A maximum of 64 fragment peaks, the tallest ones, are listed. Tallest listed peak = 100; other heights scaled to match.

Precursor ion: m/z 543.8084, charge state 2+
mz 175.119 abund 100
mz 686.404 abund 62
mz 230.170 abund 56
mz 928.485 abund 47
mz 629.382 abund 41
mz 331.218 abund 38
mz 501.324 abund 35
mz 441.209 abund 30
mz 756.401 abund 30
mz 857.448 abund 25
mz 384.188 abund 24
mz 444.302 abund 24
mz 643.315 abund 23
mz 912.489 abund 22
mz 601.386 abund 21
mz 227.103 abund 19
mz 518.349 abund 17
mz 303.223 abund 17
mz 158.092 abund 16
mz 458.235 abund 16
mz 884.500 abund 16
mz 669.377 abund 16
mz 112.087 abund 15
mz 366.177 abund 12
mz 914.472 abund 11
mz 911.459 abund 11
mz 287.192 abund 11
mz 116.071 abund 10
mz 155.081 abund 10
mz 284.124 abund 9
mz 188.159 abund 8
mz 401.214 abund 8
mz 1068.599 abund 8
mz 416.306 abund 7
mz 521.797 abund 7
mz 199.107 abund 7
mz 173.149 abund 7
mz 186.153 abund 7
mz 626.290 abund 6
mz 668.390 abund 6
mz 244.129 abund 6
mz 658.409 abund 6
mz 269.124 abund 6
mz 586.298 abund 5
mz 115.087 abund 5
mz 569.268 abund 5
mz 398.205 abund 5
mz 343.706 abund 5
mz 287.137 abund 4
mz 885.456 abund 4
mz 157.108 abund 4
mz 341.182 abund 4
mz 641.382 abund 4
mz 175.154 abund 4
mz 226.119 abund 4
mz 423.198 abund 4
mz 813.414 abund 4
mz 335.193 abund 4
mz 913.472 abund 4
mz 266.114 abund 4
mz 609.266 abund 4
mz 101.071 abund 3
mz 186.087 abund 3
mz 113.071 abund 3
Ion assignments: [(175.119, "y1 +R"), (401.214, "y3 +PE"), (458.235, "y4 +G"), (586.298, "y5 +Q"), (643.315, "y6 +G"), (756.401, "y7 +L"), (331.218, "b1 +(+229.16)-T"), (444.302, "b2 +L"), (501.324, "b3 +G"), (629.382, "b4 +Q"), (686.404, "b5 +G"), (157.108, "y1-H2O"), (158.092, "y1-NH3"), (287.137, "y2-NH3"), (384.188, "y3-NH3"), (441.209, "y4-NH3"), (569.268, "y5-NH3"), (626.290, "y6-NH3"), (668.390, "b5-H2O"), (669.377, "b5-NH3"), (303.223, "a1"), (416.306, "a2"), (601.386, "a4"), (658.409, "a5"), (155.081, "int GP"), (186.087, "int GQ"), (199.107, "int PE-CO"), (227.103, "int PE"), (266.114, "int GPE-H2O"), (284.124, "int GPE"), (101.071, "imm Q"), (112.087, "imm R-NH3"), (230.170, "whole tag")]
Match: (+229.16)-TLGQGPER
Assignment confidence: 0.99
Could also be: none found
PTMs: a TMT 6/10/11-plex tag on the N-terminus; Chemical formula: C43[13C]4H80N13[15N]O15; Monoisotopic mass: 1085.6032 Da; Matched intensity: 70%; Backbone bonds with an ion: 6 of 7; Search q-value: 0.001; Protein match: Glycogen synthase kinase-3 alpha (GSK3A, P49840); Residues: 106-113; Species: Homo sapiens; Specificity: one end was not made by the enzyme

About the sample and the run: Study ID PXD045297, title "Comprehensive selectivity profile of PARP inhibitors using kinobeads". Organism of origin: Homo sapiens. Lysate mix (HEK293, K-562, placenta, HepG2) incubated with kinobeads and inhibitor dose series (30 uM start, 5-fold dilution); TMT labelled, no offline fractionation, Orbitrap LC-MS/MS. Sample details: material: lysate mix of HEK293, K-562, HepG2 cells and placenta; method: kinobeads pull-down, TMT labelled. Proteins were digested with trypsin.